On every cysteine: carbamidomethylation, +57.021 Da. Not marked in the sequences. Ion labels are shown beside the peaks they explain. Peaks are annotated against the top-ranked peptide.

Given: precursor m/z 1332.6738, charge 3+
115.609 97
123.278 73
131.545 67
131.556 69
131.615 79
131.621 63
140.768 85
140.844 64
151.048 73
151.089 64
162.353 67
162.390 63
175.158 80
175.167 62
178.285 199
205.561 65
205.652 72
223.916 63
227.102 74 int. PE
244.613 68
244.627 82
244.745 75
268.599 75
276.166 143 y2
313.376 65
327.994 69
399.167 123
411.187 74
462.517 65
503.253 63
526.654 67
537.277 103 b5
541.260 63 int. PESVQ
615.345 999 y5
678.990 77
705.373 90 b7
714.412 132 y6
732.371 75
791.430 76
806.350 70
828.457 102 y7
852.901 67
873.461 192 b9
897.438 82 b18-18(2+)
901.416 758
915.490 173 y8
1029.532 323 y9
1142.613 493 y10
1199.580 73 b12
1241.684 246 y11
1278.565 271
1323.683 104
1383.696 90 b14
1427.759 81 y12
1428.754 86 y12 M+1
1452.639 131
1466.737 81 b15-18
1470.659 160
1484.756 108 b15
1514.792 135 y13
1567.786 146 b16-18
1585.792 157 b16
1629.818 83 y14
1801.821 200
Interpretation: SQIHAPAPAPNDLATTPESVQLQDSWVLNSNVPLETR [0.99]
Modifications: none | Formula: C174H275N49O59 | Calculated mass: 3995.0025 Da | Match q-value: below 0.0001 | Source protein: Teneurin-2 (TENM2, Q9NT68) | Residues: 280-316 | Measured neutral mass: 3995.000 Da | Residues whose order the peaks leave open: S1-A5, P6-A7, P8-A9, P10-D12, L13-A14, P17-Q23, P33-E35, T36-R37

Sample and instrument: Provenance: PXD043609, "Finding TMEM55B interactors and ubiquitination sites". The sample was taken from Homo sapiens. Proteolytic enzyme: trypsin. Instrument = Orbitrap Fusion Lumos; fragmentation = HCD.